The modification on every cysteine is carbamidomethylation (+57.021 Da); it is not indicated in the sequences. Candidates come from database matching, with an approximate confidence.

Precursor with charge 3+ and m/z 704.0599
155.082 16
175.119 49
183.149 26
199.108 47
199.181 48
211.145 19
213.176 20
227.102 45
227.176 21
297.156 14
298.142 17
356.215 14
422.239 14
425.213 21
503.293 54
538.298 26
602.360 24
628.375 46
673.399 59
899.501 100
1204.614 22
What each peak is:
175.119  y1 +R
503.293  y5
602.360  y6 +V
673.399  y7 +A
899.501  y9 +PE
183.149  LP-CO internal
199.108  TP internal
199.181  LL-CO internal
211.145  LP internal
227.102  PE internal
227.176  LL internal
297.156  PAGA internal
298.142  PEA internal
425.213  PAGAQ internal
538.298  PAGAQL internal
First choice: AALPAGAQLLGFTPEAVGTAVR
Probability correct: 90%
Runners-up: none
Formula: C95H156N26O28; Backbone bonds with an ion: 5 of 21; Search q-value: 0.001; Observed mass: 2109.158 Da

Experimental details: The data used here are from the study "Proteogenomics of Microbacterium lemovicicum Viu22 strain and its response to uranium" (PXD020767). The sample originates from Microbacterium sp. LEw-1055. The proteins were cleaved with trypsin. Which instrument? Q Exactive HF.